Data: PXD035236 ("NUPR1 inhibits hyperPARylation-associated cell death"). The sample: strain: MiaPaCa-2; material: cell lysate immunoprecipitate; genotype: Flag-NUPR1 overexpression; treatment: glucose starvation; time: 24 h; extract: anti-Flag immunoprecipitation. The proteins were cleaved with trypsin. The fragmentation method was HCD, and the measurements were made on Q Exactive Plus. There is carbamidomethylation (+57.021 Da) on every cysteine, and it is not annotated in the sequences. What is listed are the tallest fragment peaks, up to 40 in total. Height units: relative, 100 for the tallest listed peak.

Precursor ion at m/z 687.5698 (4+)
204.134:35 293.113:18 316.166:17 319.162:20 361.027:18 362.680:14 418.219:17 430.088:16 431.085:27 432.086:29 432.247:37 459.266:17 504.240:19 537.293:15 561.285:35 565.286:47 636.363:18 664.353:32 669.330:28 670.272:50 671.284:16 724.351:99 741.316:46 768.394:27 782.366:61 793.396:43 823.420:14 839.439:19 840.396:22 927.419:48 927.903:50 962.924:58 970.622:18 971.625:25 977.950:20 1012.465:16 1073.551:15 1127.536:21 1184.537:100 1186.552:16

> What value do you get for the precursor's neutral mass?
By the relation M = (m/z − 1.00728) × 4, M is 2746.250 Da.

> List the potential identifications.
RGFGFVEFEDPRDADDAVYELDGK [near certain, 99%]

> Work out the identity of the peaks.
{"204.134": "y2", "293.113": "internal YE", "319.162": "y3", "362.680": "y6^2", "418.219": "b4", "432.247": "y4", "537.293": "a5", "561.285": "y5", "565.286": "b5", "636.363": "a6", "664.353": "b6", "724.351": "y6", "782.366": "y14^2", "793.396": "b7", "823.420": "y7", "927.419": "b16^2", "962.924": "b17^2", "977.950": "y17^2", "1012.465": "b18^2", "1184.537": "b10"}

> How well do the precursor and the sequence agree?
From the calculated m/z, 687.5700, an error of -0.4 ppm follows.

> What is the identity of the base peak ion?
m/z 1184.537 represents b10, namely the first 10 residues (RGFGFVEFED), charge 1+.

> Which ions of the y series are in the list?
y2, y3, y4, y5, y6, y7, y14 and y17.

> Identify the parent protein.
Serine/arginine-rich splicing factor 5 (SRSF5, Q13243), residues 37 to 60.